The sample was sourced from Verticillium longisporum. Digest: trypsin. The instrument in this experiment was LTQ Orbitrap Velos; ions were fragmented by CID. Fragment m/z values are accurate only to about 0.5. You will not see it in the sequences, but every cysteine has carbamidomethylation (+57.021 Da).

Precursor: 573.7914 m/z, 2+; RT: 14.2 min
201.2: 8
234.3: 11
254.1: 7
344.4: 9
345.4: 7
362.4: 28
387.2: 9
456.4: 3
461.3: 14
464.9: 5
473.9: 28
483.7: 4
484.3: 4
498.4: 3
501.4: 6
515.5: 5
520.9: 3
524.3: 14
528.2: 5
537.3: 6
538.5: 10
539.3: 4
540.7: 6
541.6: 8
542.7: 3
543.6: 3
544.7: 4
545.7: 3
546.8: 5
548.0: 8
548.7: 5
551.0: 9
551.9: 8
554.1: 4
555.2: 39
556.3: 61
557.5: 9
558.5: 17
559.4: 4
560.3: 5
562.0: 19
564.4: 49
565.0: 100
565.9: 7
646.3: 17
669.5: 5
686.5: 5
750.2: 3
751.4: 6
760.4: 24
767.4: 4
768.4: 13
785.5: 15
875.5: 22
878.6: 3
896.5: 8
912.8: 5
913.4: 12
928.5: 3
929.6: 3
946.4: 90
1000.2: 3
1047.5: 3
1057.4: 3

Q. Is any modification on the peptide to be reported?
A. Modifications to report: none.

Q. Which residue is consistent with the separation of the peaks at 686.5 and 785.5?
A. Subtraction gives 99.0, which matches the residue mass of valine (V) (99.1).

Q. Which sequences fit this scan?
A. VTADNANVQSK
Assignment confidence: very high, 99%

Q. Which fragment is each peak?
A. {"y2": 234.3, "y3": 362.4, "y4": 461.3, "y6": 646.3, "y7": 760.4, "y8": 875.5, "y9": 946.4, "y9++": 473.9, "y10": 1047.5, "y10++": 524.3, "b2": 201.2, "b4": 387.2, "b5": 501.4, "b7": 686.5, "b8": 785.5, "b9": 913.4, "y5-NH3": 558.5, "y9-H2O": 928.5, "b3-H2O": 254.1, "b5-NH3": 484.3, "b8-H2O": 767.4, "b8-NH3": 768.4, "b9-NH3": 896.5, "precursor-H2O++": 565.0, "y5-NH3 13C": 559.4}

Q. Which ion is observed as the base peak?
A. What appears at m/z 565.0 is precursor-H2O++, namely the whole peptide after loss of water.

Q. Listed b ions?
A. b2, b4, b5, b7, b8 and b9.

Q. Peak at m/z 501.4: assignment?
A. Identity of m/z 501.4: b5 - the first 5 residues (VTADN), charge 1+.

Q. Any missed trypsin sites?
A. No missed sites.